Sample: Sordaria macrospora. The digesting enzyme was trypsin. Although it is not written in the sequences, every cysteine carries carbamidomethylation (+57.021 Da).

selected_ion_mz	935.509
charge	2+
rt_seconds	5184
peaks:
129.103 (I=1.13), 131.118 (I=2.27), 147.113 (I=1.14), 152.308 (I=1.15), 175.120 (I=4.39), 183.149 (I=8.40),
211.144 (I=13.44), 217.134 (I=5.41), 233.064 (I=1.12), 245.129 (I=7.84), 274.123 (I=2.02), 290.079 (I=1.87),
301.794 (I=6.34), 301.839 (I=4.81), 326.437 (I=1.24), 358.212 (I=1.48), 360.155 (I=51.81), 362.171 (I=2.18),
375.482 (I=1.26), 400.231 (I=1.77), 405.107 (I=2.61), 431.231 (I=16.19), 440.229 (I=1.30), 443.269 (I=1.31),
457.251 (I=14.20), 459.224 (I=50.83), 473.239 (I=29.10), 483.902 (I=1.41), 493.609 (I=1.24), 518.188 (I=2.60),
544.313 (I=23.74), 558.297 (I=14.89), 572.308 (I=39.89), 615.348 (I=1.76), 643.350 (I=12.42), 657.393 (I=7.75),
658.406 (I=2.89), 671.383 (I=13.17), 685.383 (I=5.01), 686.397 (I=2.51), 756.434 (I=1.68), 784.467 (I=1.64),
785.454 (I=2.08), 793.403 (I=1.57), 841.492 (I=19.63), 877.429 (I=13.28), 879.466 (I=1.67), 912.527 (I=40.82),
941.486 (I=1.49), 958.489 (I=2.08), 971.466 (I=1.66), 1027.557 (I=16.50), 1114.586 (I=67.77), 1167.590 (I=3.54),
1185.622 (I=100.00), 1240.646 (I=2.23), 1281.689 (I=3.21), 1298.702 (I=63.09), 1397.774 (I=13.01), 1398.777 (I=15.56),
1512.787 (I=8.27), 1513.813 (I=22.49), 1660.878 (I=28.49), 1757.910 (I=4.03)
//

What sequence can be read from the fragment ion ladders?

The neutral mass calculated from the precursor m/z 935.509 and charge 2+ is 1869.003 Da.

y ions read from the C-terminal end; the starting point is water plus a proton (19.018):
y1 175.120: +156.102 = R
y3 400.231: +225.111 = perhaps P + Q (order unknown)
y4 457.251: +57.020 = G
y5 558.297: +101.046 = T
y6 671.383: +113.086 = L/I
y7 784.467: +113.084 = L/I
y8 841.492: +57.025 = G
y9 912.527: +71.035 = A
y10 1027.557: +115.030 = D
y11 1114.586: +87.029 = S
y12 1185.622: +71.036 = A
y13 1298.702: +113.080 = L/I
y14 1397.774: +99.072 = V
Going from the last y ion to the whole peptide (MH+): 472.24 = a gap that this step does not resolve

The b series goes from the N-terminus, and its starting value is a proton (1.007):
b2 211.144: +210.137 = perhaps L/I + P (order unknown)
b3 358.212: +147.068 = F
b4 473.239: +115.027 = D
b5 572.308: +99.069 = V
b7 756.434: +184.126 = perhaps A + L/I (order unknown)
b9 958.489: +202.055 = perhaps D + S (order unknown)

These steps get as far as <gap 210.137>FDVLASDAGLLTG<gap 225.111>R, leaving the gaps open. Leu and Ile weigh the same, so both are written L.

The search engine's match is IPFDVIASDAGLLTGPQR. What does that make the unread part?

210.137 Da is IP, whose residues add up to 210.137.
225.111 Da is PQ, whose residues add up to 225.111.
Whole peptide: calculated 1869.000 Da, measured 1869.003.

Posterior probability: 99%
Fragment ions: y1 (175.120) | y3 (400.231) | y4 (457.251) | y5 (558.297) | y6 (671.383) | y7 (784.467) | y8 (841.492) | y9 (912.527) | y10 (1027.557) | y11 (1114.586) | y12 (1185.622) | y13 (1298.702) | y14 (1397.774) | b2 (211.144) | b3 (358.212) | b4 (473.239) | b5 (572.308) | b7 (756.434) | b9 (958.489) | y4-NH3 (440.229) | y13-NH3 (1281.689) | a2 (183.149) | a5 (544.313) | int(PF-CO) (217.134) | int(PF) (245.129) | int(PFD) (360.155) | int(FDV) (362.171) | int(PFDV) (459.224) | y14 iso1 (1398.777)